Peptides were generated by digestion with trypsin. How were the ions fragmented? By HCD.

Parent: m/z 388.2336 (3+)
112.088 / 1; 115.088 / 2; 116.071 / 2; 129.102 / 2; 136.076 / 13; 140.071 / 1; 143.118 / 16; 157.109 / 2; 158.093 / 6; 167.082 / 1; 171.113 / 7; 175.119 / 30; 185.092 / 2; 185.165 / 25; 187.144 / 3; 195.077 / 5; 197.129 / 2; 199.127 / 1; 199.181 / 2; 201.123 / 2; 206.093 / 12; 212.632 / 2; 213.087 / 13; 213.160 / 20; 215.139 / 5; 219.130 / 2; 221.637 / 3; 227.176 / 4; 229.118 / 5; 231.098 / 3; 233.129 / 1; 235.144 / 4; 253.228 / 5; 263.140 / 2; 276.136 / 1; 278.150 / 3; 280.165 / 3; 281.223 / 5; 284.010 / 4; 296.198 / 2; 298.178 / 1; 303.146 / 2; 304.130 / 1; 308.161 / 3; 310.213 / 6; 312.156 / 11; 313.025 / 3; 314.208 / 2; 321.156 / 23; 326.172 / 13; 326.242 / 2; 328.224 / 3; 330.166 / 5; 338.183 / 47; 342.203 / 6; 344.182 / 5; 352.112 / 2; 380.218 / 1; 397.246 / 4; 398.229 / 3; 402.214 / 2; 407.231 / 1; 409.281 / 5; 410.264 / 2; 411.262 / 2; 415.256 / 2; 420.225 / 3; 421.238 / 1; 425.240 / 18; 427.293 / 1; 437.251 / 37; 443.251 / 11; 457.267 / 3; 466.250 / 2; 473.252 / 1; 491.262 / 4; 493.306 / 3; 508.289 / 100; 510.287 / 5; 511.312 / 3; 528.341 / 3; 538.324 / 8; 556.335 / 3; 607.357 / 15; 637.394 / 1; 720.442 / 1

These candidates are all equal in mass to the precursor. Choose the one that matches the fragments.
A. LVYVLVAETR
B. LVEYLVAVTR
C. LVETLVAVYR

Option C.

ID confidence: 0.99
Interpreted peaks: y4 (508.289) | y2 (338.183) | y3 (437.251) | y1 (175.119) | a2 (185.165) | y2-NH3 (321.156) | b2 (213.160) | b4-H2O (425.240) | VA-CO internal (143.118) | y5 (607.357) | ETL-H2O internal (326.172) | ET-H2O internal (213.087) | imm(Y) (136.076) | VET-H2O internal (312.156) | b4 (443.251) | b5-H2O (538.324) | VA internal (171.113) | y1-NH3 (158.093) | b3 (342.203) | VE internal (229.118) | ETL internal (344.182) | VET internal (330.166) | TL internal (215.139) | VY-CO internal (235.144) | y4-NH3 (491.262) | ET internal (231.098) | a5 (528.341) | TL-CO internal (187.144) | b5 (556.335) | y3-NH3 (420.225) | TL-H2O internal (197.129) | VE-CO internal (201.123) | a4 (415.256) | a3 (314.208) | VY internal (263.140) | y3++ (219.130) | y1-H2O (157.109) | y6 (720.442) | b6-H2O (637.394) | imm(R-NH3) (112.088)